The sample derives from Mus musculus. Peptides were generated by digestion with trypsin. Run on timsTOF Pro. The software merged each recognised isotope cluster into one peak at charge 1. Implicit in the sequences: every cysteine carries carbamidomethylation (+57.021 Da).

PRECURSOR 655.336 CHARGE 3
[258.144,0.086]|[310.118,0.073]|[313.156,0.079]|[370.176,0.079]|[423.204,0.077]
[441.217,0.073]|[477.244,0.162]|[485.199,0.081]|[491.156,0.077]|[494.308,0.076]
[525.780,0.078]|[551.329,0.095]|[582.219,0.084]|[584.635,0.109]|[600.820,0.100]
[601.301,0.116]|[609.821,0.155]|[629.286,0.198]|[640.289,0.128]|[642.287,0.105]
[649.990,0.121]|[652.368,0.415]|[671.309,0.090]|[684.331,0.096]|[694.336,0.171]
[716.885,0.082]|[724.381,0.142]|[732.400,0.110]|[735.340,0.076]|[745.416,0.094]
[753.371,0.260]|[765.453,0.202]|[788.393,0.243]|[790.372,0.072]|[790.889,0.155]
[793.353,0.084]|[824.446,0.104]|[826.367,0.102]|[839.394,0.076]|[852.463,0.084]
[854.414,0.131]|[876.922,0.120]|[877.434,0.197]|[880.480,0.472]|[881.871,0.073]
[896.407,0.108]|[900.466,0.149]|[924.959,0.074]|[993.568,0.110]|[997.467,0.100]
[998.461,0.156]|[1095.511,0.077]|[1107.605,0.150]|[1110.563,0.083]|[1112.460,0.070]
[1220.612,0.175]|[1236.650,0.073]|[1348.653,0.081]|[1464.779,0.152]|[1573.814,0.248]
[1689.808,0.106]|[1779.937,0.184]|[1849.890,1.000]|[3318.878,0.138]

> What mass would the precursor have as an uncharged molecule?
1962.986 Da, where the mass equals 3 times (m/z − 1.00728).

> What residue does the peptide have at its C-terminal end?
That is lysine (K).

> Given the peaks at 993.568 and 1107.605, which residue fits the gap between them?
Delta = 114.037; match: asparagine (N) (residue mass 114.043).

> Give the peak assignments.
{"y5": 551.33, "y6": 652.37, "y7": 765.45, "y8": 880.48, "y9": 993.57, "y10": 1107.61, "y11": 1236.65, "y13++": 732.40, "b4": 629.29, "y11-H2O++": 609.82, "y14-H2O": 1573.81, "b6-H2O": 839.39}

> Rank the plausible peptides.
WWQQVENIDITHLGPK
ID confidence: 0.99

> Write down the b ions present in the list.
b4.

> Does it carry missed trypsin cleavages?
Missed sites: 0.

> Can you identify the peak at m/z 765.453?
The annotation at m/z 765.453 is y7, which stands for the last 7 residues (ITHLGPK), charge 1+.

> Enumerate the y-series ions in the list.
y5, y6, y7, y8, y9, y10, y11 and y13.